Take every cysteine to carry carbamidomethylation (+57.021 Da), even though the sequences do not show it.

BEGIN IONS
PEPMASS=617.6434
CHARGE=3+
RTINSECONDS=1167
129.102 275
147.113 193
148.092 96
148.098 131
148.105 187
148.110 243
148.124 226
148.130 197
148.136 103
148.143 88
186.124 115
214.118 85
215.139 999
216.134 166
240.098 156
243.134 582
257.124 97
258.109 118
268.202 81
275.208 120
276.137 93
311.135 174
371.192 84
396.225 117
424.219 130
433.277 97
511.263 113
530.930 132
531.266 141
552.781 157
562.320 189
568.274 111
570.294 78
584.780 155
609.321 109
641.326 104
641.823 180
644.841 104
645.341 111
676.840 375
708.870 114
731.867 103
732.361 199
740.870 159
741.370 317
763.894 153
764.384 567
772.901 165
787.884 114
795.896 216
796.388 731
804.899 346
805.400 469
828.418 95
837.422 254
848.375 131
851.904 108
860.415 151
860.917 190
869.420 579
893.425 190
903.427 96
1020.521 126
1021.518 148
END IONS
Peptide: LEQQALM[Oxidation]KESDEASKK [confident, 99%]
Mods: oxidation on M7
Chemical formula: C76H131N21O30S
Intensity explained: 71%
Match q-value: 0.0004
Protein: Chaperone protein ClpB (clpB, P63285)
Protein positions: 424-439
Measured neutral mass: 1849.908 Da
Stretches of unproven order: S10-D11, A13-S14
Marked peaks: 129.102 [y(1)-H2O], 147.113 [y(1)], 215.139 [a(2)], 216.134 [int. SK], 240.098 [int. EQ-H2O], 243.134 [b(2)], 257.124 [int. QQ], 258.109 [int. EQ], 275.208 [y(2)], 276.137 [int. M[Oxidation]K], 371.192 [b(3)], 433.277 [y(4)], 511.263 [y(9)++], 552.781 [y(10)-CH4SO++], 562.320 [y(5)], 570.294 [b(5)], 584.780 [y(10)++], 609.321 [y(11)-CH4SO++], 641.326 [y(11)++], 644.841 [y(12)-CH4SO++], 645.341 [y(12)-CH4SO++ isotope], 676.840 [y(12)++], 708.870 [y(13)-CH4SO++], 731.867 [y(13)-H2O++], 732.361 [y(13)-NH3++], 740.870 [y(13)++], 764.384 [y(7)], 772.901 [y(14)-CH4SO++], 795.896 [y(14)-H2O++], 796.388 [y(14)-NH3++], 804.899 [y(14)++], 805.400 [y(14)++ isotope], 837.422 [y(15)-CH4SO++], 860.415 [y(15)-H2O++], 860.917 [y(15)-H2O++ isotope], 869.420 [y(15)++], 893.425 [y(8)], 1021.518 [y(9)]

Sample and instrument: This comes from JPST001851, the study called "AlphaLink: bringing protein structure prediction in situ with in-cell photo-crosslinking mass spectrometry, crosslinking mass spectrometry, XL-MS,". Species: Escherichia coli. Photo-leucine labelled E. coli UV-crosslinked in cells; membrane enrichment, SDS-PAGE in-gel trypsin digestion, SCX then SEC fractionation; C18 nanoLC on Orbitrap Fusion Lumos, DDA, decision-tree HCD, Orbitrap MS2. The sample: run type: fraction series; strain: K12; material: cells; treatment: photo-leucine labelling and in-cell UV crosslinking; dose: 0.75 mM photo-leucine; time: 22 h growth; medium: M9 minimal medium with 0.2% glucose; extract: membrane fraction, crosslinked peptides enriched by SCX and SEC; fraction: SCX20_SEC10. The protein sample was treated with trypsin for digestion. Which instrument? Orbitrap Fusion Lumos.